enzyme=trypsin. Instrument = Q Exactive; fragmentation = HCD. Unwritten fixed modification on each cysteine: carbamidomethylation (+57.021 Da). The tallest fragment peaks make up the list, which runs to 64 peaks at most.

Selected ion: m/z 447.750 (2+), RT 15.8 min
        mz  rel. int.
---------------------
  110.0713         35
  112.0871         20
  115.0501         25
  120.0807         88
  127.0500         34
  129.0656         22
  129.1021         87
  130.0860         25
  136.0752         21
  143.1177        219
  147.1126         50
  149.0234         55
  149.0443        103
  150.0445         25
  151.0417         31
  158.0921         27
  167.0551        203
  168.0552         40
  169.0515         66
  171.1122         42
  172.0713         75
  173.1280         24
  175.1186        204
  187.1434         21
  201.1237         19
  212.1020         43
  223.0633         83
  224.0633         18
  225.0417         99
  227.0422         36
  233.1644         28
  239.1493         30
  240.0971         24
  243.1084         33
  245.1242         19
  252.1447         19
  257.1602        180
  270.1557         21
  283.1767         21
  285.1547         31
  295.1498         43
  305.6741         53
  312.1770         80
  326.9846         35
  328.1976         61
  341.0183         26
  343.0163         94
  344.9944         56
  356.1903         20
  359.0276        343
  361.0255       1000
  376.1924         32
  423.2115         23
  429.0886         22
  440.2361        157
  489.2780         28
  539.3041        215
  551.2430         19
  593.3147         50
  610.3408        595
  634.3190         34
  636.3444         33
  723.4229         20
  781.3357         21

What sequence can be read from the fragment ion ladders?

Precursor: m/z 447.750; charge: 2+; neutral mass: 893.485 Da.

y ions, from the C-terminus, starting at water plus a proton (19.018):
y1 175.1186: +156.1008 = R
y2 312.1770: +137.0584 = H
y3 440.2361: +128.0591 = Q
y4 539.3041: +99.0680 = V
y5 610.3408: +71.0367 = A
y6 723.4229: +113.0821 = L/I
MH+ - last y ion: 171.07 = a gap that may be G + N (this step gives no order)

The b ions, taken from the N-terminus, build up from a proton (1.007):
b(n) 115.0501: +114.0428 = a gap consistent with N, or G + G
b(n) 172.0713: +57.0212 = G
b(n) 285.1547: +113.0834 = L/I
b(n) 356.1903: +71.0356 = A

So far the sequence reads [gap 114.0428]GLAVQHR, with masses in place of the unread parts. Read L as L or I.

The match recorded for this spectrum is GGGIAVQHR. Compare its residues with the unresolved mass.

114.0428 = GG (calculated 114.043)
Total: 893.483 Da calculated, 893.485 Da from the precursor.

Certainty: 0.99
Interpreted peaks: 175.1186 is y1, 312.1770 is y2, 440.2361 is y3, 539.3041 is y4, 270.1557 is y4++, 610.3408 is y5, 305.6741 is y5++, 723.4229 is y6, 115.0501 is b2, 172.0713 is b3, 285.1547 is b4, 356.1903 is b5, 158.0921 is y1-NH3, 295.1498 is y2-NH3, 423.2115 is y3-NH3, 593.3147 is y5-NH3, 257.1602 is a4, 328.1976 is a5, 110.0713 is imm. H, 112.0871 is imm. R-NH3